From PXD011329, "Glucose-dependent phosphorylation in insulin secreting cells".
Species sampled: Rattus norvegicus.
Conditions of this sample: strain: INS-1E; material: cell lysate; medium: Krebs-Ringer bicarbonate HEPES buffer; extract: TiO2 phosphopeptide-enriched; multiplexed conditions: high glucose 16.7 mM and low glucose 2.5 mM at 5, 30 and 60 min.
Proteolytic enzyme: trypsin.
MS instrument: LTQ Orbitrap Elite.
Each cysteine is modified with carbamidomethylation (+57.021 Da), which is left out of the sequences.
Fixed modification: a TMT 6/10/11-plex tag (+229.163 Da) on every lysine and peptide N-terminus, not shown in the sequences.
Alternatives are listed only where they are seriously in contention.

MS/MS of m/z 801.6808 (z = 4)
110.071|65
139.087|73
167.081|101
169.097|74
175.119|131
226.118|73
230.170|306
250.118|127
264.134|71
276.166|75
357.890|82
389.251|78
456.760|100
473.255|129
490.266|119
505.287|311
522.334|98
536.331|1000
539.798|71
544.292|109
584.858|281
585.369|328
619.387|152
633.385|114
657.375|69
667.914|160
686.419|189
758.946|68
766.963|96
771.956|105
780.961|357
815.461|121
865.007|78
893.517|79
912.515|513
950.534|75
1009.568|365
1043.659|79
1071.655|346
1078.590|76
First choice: QDAIGKPPPPTPAGNQS(+79.97)PPETPVLTR
Confidence: 0.99
Elemental formula: C133[13C]8H230N35[15N]2O45P
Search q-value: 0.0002
Taxon: Rattus norvegicus
Measured neutral mass: 3202.694 Da
Residues the ladder does not order: Q1-D2, G5-K6, P9-T11, P12-A13, Q16-S17, P22-V23
Annotated peaks:
175.119: y(1)
276.166: y(2)
389.251: y(3)
585.369: y(5)
686.419: y(6)
815.461: y(7)
912.515: y(8)
456.760: y(8)²⁺
1009.568: y(9)
505.287: y(9)²⁺
473.255: b(2)
544.292: b(3)
657.375: b(4)
1071.655: b(6)
536.331: b(6)²⁺
584.858: b(7)²⁺
633.385: b(8)²⁺
780.961: b(11)²⁺
865.007: b(13)²⁺
893.517: b(14)²⁺
950.534: b(15)²⁺
1078.590: y(10)-H3PO4
539.798: y(10)-H3PO4²⁺
771.956: b(11)-H2O²⁺
1043.659: a(6)
169.097: internal PA
226.118: internal PAG
490.266: internal PPPPT
230.170: cleaved tag